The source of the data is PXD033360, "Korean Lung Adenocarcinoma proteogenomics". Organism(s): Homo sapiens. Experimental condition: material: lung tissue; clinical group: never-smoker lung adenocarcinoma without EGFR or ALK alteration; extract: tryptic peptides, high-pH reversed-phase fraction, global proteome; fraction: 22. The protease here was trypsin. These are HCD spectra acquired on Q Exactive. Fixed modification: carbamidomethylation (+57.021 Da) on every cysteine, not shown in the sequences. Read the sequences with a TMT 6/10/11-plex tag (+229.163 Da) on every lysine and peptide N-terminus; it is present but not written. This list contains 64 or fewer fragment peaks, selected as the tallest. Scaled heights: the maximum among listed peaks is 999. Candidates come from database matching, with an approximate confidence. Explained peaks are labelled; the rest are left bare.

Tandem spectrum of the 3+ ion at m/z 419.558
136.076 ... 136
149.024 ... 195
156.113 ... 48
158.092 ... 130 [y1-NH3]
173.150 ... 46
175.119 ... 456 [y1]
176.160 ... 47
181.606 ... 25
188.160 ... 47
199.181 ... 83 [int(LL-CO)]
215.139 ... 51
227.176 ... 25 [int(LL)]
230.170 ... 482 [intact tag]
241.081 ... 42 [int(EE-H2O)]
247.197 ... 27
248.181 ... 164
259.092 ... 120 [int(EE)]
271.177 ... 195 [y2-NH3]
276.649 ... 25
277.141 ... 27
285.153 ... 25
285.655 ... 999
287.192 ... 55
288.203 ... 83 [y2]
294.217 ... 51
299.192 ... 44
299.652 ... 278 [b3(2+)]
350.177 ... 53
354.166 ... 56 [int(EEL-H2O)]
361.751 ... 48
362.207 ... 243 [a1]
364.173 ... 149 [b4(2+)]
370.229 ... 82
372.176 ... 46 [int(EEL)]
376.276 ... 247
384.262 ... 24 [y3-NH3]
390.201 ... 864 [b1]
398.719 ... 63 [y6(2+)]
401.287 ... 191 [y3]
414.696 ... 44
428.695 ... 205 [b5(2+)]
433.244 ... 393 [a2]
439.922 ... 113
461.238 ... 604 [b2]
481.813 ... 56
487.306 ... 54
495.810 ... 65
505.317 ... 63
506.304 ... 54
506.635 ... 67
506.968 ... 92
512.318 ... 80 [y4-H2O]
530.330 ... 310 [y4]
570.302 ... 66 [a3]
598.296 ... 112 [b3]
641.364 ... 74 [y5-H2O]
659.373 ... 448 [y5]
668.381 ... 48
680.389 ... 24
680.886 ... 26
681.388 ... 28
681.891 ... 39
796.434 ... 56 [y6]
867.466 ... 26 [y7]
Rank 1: CAHEELLR
ID confidence: almost certain
Mods: only the fixed ones
Molecular formula: C50[13C]4H90N15[15N]O16S
Explained intensity: 65%
Bonds covered: 7 of 7
Protein: Microfibrillar-associated protein 2 (MFAP2, P55001)
Protein positions: 142-149
Organism: Homo sapiens
Residues whose order the peaks leave open: none